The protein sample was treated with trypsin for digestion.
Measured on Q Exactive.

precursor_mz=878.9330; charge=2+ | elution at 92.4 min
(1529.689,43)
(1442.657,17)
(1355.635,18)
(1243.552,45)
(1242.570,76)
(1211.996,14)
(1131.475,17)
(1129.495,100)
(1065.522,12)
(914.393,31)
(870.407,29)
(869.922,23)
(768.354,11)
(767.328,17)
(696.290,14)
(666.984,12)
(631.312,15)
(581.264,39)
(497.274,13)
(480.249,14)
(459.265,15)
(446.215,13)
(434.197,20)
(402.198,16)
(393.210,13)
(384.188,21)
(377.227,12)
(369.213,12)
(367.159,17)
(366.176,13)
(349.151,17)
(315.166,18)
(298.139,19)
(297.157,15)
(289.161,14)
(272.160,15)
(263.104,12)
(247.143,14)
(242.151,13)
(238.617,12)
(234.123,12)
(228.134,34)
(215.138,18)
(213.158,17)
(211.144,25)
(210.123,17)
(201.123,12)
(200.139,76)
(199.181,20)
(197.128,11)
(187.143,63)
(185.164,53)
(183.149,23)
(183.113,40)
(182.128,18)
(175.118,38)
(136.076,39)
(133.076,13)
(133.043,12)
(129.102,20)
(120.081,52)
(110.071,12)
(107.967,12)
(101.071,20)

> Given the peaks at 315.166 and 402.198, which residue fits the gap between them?
The peaks are 87.032 apart, matching serine (S) with residue mass 87.032.

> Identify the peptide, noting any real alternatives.
  QVSSILSQFADFSGDR (99%)

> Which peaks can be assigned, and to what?
101.071 -> a1; 120.081 -> imm. F; 175.118 -> y1; 183.113 -> internal-SI-H2O; 200.139 -> a2; 201.123 -> internal-SI; 210.123 -> b2-H2O; 228.134 -> b2; 297.157 -> b3-H2O; 298.139 -> b3-NH3; 315.166 -> b3; 384.188 -> b4-H2O; 402.198 -> b4; 434.197 -> y4; 497.274 -> b5-H2O; 581.264 -> y5; 696.290 -> y6; 767.328 -> y7; 869.922 -> precursor-H2O^2+; 870.407 -> precursor-NH3^2+; 914.393 -> y8; 1129.495 -> y10; 1242.570 -> y11; 1355.635 -> y12

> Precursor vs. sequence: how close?
From the calculated m/z, 878.9287, an error of +4.9 ppm follows.

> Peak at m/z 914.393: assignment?
At m/z 914.393: y8, corresponding to the last 8 residues (FADFSGDR), charge 1+.

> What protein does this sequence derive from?
Probable pectinesterase/pectinesterase inhibitor 44 (PME44, Q9SMY7, Arabidopsis thaliana), residues 48 to 63; number of other genes with the same peptide: 2.